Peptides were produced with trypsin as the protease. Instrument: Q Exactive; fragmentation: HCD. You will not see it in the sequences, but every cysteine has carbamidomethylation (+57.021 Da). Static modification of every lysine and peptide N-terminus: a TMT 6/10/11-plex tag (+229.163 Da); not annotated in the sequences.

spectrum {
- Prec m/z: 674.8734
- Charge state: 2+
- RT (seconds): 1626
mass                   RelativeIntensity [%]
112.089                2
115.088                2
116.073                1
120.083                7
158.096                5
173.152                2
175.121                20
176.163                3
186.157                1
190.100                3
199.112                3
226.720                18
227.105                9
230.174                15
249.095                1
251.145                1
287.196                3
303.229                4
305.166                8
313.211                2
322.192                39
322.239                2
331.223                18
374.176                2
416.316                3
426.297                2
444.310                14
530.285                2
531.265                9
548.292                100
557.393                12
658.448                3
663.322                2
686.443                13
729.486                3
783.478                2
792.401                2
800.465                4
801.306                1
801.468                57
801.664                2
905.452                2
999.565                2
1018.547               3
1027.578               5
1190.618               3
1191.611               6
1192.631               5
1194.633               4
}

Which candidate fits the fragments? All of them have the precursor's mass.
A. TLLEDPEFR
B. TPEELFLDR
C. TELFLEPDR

Choice A, TLLEDPEFR.

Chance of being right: 99%
Fragment annotation: 112.089: Imm-R-NH3, 120.083: Imm-F, 158.096: y1-NH3, 175.121: y1, 199.112: PE-CO internal, 227.105: PE internal, 230.174: whole tag, 303.229: a1, 305.166: y2-NH3, 322.192: y2, 331.223: b1, 374.176: PEF internal, 416.316: a2, 426.297: b2-H2O, 444.310: b2, 530.285: y4-H2O, 531.265: y4-NH3, 548.292: y4, 557.393: b3, 658.448: a4, 663.322: y5, 686.443: b4, 801.468: b5, 905.452: y7, 999.565: a7, 1018.547: y8, 1027.578: b7